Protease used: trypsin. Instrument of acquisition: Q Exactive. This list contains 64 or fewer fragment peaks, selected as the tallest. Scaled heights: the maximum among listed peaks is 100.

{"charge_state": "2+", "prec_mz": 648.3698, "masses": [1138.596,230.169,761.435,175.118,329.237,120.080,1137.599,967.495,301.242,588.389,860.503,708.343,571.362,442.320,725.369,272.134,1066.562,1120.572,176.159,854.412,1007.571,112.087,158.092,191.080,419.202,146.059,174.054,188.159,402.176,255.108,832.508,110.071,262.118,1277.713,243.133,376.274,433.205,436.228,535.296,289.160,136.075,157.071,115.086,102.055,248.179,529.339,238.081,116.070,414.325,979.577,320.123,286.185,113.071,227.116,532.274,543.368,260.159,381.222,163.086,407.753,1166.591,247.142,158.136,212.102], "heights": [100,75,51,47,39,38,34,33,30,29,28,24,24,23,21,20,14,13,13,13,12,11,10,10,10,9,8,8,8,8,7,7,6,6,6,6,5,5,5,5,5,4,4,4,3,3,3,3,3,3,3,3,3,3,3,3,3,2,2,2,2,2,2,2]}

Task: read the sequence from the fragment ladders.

At charge 2+, a precursor m/z of 648.3698 gives a neutral mass of 1294.725 Da.

y series from the C-terminal end, starting value H2O + H+ (19.018):
y1 175.118: +156.100 = R
y2 289.160: +114.042 = N
y3 436.228: +147.068 = F
y4 535.296: +99.068 = V
y5 725.369: +190.073 = W(+3.99)
y6 854.412: +129.043 = E
y7 967.495: +113.083 = L/I
From the end of the y ladder to the whole peptide (MH+): 328.24 = V with the terminal +229.16

Stepping through the b ions from the N-terminus, beginning from a proton (1.007):
b1 329.237: +328.230 = V with the terminal +229.16
b2 442.320: +113.083 = L/I
b3 571.362: +129.042 = E
b4 761.435: +190.073 = W(+3.99)
b5 860.503: +99.068 = V
b6 1007.571: +147.068 = F
Going from the last b ion to the whole peptide (MH+ minus water): 270.15 = maybe N + R; order not shown

So the match is (tmt)-VLEW(kyn)VFNR, and its mass works out to 1294.724 Da. The steps do not tell L from I, so the letters chosen there are not shown by the ladders.

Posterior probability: 90%
Fragment annotation:
102.055: E immonium
112.087: R-17 immonium
120.080: F immonium
158.092: y1-17
175.118: y1
230.169: cleaved tag
243.133: int(LE)
247.142: int(VF)
262.118: int(FN)
272.134: y2-17
289.160: y2
301.242: a1
320.123: int(EW(kyn))
329.237: b1
414.325: a2
419.202: y3-17
433.205: int(LEW(kyn))
436.228: y3
442.320: b2
532.274: int(LEW(kyn)V)
535.296: y4
543.368: a3
571.362: b3
708.343: y5-17
725.369: y5
761.435: b4
832.508: a5
854.412: y6
860.503: b5
967.495: y7
979.577: a6
1007.571: b6